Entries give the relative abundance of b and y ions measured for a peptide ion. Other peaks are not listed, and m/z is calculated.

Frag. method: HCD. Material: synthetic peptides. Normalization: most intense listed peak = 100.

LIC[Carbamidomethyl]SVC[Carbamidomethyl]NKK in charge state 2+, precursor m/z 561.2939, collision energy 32
147.113 <9.3> = y1 / 227.175 <18.9> = b2 / 275.208 <2.5> = y2 / 368.195 <1.0> = y6++ / 387.206 <5.5> = b3 / 389.251 <3.4> = y3 / 448.210 <47.0> = y7++ / 474.238 <1.1> = b4 / 504.752 <20.6> = y8++ / 549.281 <15.4> = y4
648.350 <10.1> = y5 / 735.382 <32.3> = y6 / 895.412 <100.0> = y7 / 1008.497 <5.7> = y8

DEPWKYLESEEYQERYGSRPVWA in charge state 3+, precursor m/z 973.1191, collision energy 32
245.077 <19.0> = b2 / 276.134 <4.7> = y2 / 342.130 <13.0> = b3 / 472.255 <2.2> = y4 / 528.209 <1.9> = b4 / 546.291 <4.6> = y9++ / 674.841 <1.2> = y11++ / 756.373 <10.7> = y12++ / 772.410 <2.2> = y7 / 819.367 <4.0> = b6
820.894 <7.4> = y13++ / 885.416 <3.7> = y14++ / 928.932 <22.6> = y15++ / 935.473 <6.7> = y8 / 993.453 <23.4> = y16++ / 1049.995 <50.0> = y17++ / 1091.574 <2.0> = y9 / 1131.527 <100.0> = y18++ / 1195.574 <39.5> = y19++ / 1288.614 <10.5> = y20++
1337.140 <5.1> = y21++

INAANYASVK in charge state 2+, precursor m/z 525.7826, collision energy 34
147.113 <20.3> = y1 / 228.134 <82.5> = b2 / 246.181 <10.3> = y2 / 299.171 <23.5> = b3 / 333.213 <40.1> = y3 / 370.208 <1.6> = b4 / 404.250 <37.1> = y4 / 567.314 <32.5> = y5 / 681.357 <58.4> = y6 / 752.394 <65.3> = y7
823.431 <100.0> = y8 / 937.474 <77.0> = y9

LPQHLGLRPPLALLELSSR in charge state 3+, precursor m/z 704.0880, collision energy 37
175.119 <37.1> = y1 / 211.144 <9.7> = b2 / 339.203 <4.9> = b3 / 462.267 <16.3> = y4 / 476.262 <6.9> = b4 / 589.346 <5.2> = b5 / 598.356 <13.0> = y11++ / 646.367 <7.1> = b6 / 647.393 <9.0> = b12++ / 704.394 <38.5> = y6
732.948 <6.1> = y13++ / 761.459 <85.0> = y14++ / 817.478 <6.6> = y7 / 818.001 <85.4> = y15++ / 886.531 <100.0> = y16++ / 888.515 <12.9> = y8 / 950.560 <46.5> = y17++ / 999.086 <13.4> = y18++ / 1098.652 <7.2> = y10 / 1195.704 <31.0> = y11

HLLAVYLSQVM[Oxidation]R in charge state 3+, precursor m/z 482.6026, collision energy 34
175.119 <27.3> = y1 / 251.150 <39.0> = b2 / 318.660 <3.6> = y5++ / 322.154 <9.1> = y2 / 364.234 <14.0> = b3 / 405.747 <1.6> = b7++ / 421.223 <25.8> = y3 / 435.271 <51.9> = b4 / 449.263 <4.2> = b8++ / 534.340 <100.0> = b5
549.281 <38.9> = y4 / 598.329 <9.9> = y10++ / 636.313 <64.8> = y5 / 697.403 <70.1> = b6 / 749.397 <12.5> = y6 / 810.487 <7.1> = b7 / 912.461 <2.9> = y7

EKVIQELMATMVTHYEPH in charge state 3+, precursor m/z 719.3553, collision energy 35
156.077 <69.9> = y1 / 253.130 <100.0> = y2 / 258.145 <30.7> = b2 / 341.651 <12.0> = y5++ / 357.213 <68.5> = b3 / 382.172 <8.4> = y3 / 392.175 <6.0> = y6++ / 441.709 <2.9> = y7++ / 470.297 <4.7> = b4 / 507.229 <3.4> = y8++
545.235 <21.0> = y4 / 557.753 <3.4> = y9++ / 598.356 <5.8> = b5 / 658.792 <4.5> = y11++ / 682.294 <26.9> = y5 / 715.334 <3.1> = y12++ / 727.398 <8.2> = b6 / 783.342 <28.3> = y6 / 840.483 <9.2> = b7 / 882.410 <14.9> = y7
971.523 <7.3> = b8 / 1013.451 <10.1> = y8 / 1042.560 <7.1> = b9 / 1114.499 <13.2> = y9 / 1143.608 <6.8> = b10 / 1185.536 <17.1> = y10 / 1316.576 <13.0> = y11 / 1429.660 <4.8> = y12 / 1558.703 <4.3> = y13

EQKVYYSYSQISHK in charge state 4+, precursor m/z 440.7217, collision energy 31
147.113 <19.3> = y1 / 258.108 <1.9> = b2 / 284.172 <27.9> = y2 / 306.677 <1.5> = y5++ / 350.193 <21.5> = y6++ / 371.204 <59.9> = y3 / 431.725 <26.3> = y7++ / 475.241 <46.6> = y8++ / 484.288 <42.6> = y4 / 531.251 <19.7> = b8++
538.591 <1.5> = b13+++ / 556.772 <19.3> = y9++ / 612.346 <18.9> = y5 / 648.335 <4.1> = b5 / 699.378 <100.0> = y6 / 862.442 <28.3> = y7 / 949.474 <23.0> = y8 / 1112.537 <1.4> = y9

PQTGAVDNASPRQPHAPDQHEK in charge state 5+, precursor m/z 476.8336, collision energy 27
147.113 <3.9> = y1 / 226.119 <21.4> = b2 / 271.140 <4.4> = y4++ / 276.155 <3.5> = y2 / 327.166 <10.4> = b3 / 353.505 <0.8> = y9+++ / 377.180 <7.6> = y6++ / 384.188 <15.5> = b4 / 412.698 <5.4> = y7++ / 413.214 <3.8> = y3
455.225 <76.2> = b5 / 480.576 <9.4> = y12+++ / 509.587 <16.5> = y13+++ / 519.590 <2.2> = b15+++ / 529.754 <3.4> = y9++ / 533.266 <18.5> = y14+++ / 541.273 <5.5> = y4 / 543.269 <3.4> = b16+++ / 554.293 <8.9> = b6 / 571.280 <32.0> = y15+++
609.622 <100.0> = y16+++ / 613.963 <8.9> = b18+++ / 642.645 <13.8> = y17+++ / 656.300 <1.5> = y5 / 661.826 <1.7> = b13++ / 666.324 <3.3> = y18+++ / 669.320 <5.8> = b7 / 685.331 <3.1> = y19+++ / 720.361 <9.5> = y12++ / 753.353 <22.7> = y6
763.877 <7.4> = y13++ / 783.363 <1.2> = b8 / 799.395 <5.9> = y14++ / 824.390 <7.5> = y7 / 856.417 <1.2> = y15++